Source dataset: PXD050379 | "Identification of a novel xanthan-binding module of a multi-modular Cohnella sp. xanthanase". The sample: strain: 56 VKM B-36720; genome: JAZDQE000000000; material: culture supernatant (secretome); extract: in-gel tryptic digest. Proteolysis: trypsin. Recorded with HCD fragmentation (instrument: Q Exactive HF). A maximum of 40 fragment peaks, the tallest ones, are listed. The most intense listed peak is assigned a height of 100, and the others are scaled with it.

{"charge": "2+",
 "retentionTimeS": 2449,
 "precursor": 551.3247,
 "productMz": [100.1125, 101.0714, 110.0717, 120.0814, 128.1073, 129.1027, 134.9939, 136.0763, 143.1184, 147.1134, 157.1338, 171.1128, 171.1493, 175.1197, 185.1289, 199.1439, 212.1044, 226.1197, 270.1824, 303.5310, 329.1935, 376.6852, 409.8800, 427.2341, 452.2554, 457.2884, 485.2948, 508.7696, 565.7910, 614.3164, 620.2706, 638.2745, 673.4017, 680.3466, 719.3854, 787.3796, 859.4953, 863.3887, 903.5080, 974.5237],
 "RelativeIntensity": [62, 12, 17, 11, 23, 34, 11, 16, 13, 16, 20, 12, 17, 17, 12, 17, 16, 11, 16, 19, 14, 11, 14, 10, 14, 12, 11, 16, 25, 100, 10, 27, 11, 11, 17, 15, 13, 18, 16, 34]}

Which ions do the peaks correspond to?
  175.1197 y1+
  329.1935 y3+
  457.2884 y4+
  719.3854 y6+
  903.5080 y8+
  452.2554 y8++
  199.1439 b2+
  270.1824 b3+
  171.1493 a2+
  120.0814 Imm-F

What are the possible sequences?
* VVALFDKPGR (99%)